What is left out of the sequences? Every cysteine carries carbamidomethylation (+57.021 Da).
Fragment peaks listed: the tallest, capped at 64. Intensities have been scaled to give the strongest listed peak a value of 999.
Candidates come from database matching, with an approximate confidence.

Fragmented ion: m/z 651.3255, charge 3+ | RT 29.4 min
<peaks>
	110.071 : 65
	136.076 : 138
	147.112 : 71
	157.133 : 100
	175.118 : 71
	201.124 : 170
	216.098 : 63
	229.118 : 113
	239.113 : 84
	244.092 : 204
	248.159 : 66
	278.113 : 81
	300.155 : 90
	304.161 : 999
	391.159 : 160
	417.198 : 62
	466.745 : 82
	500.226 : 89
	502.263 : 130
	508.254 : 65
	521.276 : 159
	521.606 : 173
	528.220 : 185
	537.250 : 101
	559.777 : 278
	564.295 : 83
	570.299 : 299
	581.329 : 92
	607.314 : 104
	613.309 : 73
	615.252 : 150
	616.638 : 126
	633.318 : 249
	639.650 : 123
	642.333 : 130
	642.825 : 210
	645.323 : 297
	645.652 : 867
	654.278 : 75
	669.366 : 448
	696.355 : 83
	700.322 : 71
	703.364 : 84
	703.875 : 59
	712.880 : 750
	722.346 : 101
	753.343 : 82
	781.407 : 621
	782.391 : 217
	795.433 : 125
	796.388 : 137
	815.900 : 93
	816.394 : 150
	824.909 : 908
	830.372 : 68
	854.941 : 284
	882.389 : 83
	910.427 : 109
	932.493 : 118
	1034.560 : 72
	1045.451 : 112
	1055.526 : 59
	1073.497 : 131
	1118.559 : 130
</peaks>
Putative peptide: NEFHSPIGLTRPSPDER
Match confidence: almost certain
Competing matches: none found
PTMs: none; Molecular formula: C84H130N26O28; Precursor error: -0.1 ppm; Intensity explained: 62%; Backbone bonds with an ion: 9 of 16; Measured neutral mass: 1950.955 Da; Order not fixed by the main ion series: P6-I7, G8-R11, P12-D15
Fragment matches: H immonium = 110.071; y1 = 175.118; a2 = 216.098; b2 = 244.092; y2 = 304.161; b3 = 391.159; a4 = 500.226; y14^3+ = 521.276; y14^3+ M+1 = 521.606; b4 = 528.220; y10^2+ = 564.295; y15^3+ = 570.299; y16^3+ = 613.309; b5 = 615.252; precursor-18^3+ = 645.323; precursor-17^3+ = 645.652; y12^2+ = 669.366; y6 = 700.322; y13-18^2+ = 703.875; y13^2+ = 712.880; y14^2+ = 781.407; b15-18^2+ = 815.900; b15-17^2+ = 816.394; b15^2+ = 824.909; y15^2+ = 854.941

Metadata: Experimental condition: run type: standard. Note that fragmentation was by HCD. No biological sample was used; the peptides were synthesised.